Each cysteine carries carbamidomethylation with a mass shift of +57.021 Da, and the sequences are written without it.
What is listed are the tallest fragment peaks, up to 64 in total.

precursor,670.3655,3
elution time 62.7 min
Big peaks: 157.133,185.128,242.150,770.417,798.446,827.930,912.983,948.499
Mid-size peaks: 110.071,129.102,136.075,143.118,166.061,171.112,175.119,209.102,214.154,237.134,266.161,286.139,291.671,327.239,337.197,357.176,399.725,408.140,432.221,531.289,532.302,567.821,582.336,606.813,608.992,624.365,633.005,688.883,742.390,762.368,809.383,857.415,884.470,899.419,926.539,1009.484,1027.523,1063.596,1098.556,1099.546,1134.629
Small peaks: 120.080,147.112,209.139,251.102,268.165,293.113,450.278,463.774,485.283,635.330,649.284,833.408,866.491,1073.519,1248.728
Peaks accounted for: 110.07 is H immonium, 136.08 is Y immonium, 143.12 is GL-CO internal, 157.13 is a(2), 171.11 is GL internal, 175.12 is y(1), 185.13 is b(2), 209.10 is AH internal, 214.15 is a(3), 242.15 is b(3), 266.16 is HK internal, 268.17 is PGL internal, 286.14 is GLD internal, 293.11 is YE internal, 337.20 is AHK internal, 357.18 is AGLD internal, 399.73 is y(8)++, 408.14 is DYE internal, 432.22 is y(4), 450.28 is LAHK internal, 463.77 is y(9)++, 531.29 is y(5), 532.30 is y(10)++, 567.82 is y(11)++, 608.99 is y(17)+++, 624.37 is y(12)++, 688.88 is y(13)++, 762.37 is b(7), 770.42 is y(14)++, 798.45 is y(8), 827.93 is y(15)++, 884.47 is y(16)++, 912.98 is y(17)++, 926.54 is y(9), 948.50 is y(18)++, 1063.60 is y(10), 1134.63 is y(11)
First choice: LAGLDYELAHKPGLVAGER, probability 99%
Mods: none
Error: +0.2 ppm
Explained intensity: 79%
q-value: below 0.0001
Taxon: Homo sapiens
Observed mass: 2008.075 Da

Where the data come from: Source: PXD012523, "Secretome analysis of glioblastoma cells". Material from Homo sapiens was analysed. Sample details: strain: LN308 glioblastoma cell line; material: conditioned medium (secretome); medium: serum-free DMEM; extract: ethanol-precipitated proteins, tryptic digest. The proteins had been digested by trypsin. Instrument: Q Exactive; fragmentation: HCD.